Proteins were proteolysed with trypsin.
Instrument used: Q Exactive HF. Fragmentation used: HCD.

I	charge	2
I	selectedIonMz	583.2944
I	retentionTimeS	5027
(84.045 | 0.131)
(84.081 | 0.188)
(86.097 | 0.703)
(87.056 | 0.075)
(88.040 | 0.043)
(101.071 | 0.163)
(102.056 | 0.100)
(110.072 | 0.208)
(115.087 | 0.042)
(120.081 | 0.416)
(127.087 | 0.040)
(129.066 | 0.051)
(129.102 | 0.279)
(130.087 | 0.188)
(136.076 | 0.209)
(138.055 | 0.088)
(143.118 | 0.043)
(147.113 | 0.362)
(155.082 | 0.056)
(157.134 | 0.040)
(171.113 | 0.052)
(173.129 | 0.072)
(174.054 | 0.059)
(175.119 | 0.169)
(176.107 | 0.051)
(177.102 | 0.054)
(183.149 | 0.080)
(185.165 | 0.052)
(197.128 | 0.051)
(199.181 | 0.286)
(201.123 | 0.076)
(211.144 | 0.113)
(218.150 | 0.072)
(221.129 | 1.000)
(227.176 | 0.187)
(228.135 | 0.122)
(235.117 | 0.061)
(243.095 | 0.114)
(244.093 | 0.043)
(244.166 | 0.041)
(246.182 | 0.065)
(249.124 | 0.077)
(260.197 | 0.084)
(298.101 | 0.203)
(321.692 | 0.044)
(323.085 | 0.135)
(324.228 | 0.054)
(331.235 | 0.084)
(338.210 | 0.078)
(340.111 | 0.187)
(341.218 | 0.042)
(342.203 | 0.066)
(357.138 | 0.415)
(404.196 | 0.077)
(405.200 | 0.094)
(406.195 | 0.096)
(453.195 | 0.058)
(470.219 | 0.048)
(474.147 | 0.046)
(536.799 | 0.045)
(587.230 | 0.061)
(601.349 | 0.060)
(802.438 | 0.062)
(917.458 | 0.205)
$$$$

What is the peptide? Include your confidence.
  TFDDENLALK (prob. 99%)

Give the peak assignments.
147.113 (y1), 260.197 (y2), 331.235 (y3), 802.438 (y7), 917.458 (y8), 249.124 (b2), 129.102 (y1-H2O), 130.087 (y1-NH3), 221.129 (a2), 474.147 (DDEN internal), 84.045 (imm(E-H2O)), 84.081 (imm(K-NH3)), 86.097 (imm(L/I)), 87.056 (imm(N)), 88.040 (imm(D)), 102.056 (imm(E)), 120.081 (imm(F))

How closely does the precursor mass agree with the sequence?
m/z calculated: 583.2904. Resulting error: +6.8 ppm.

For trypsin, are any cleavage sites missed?
No site was missed.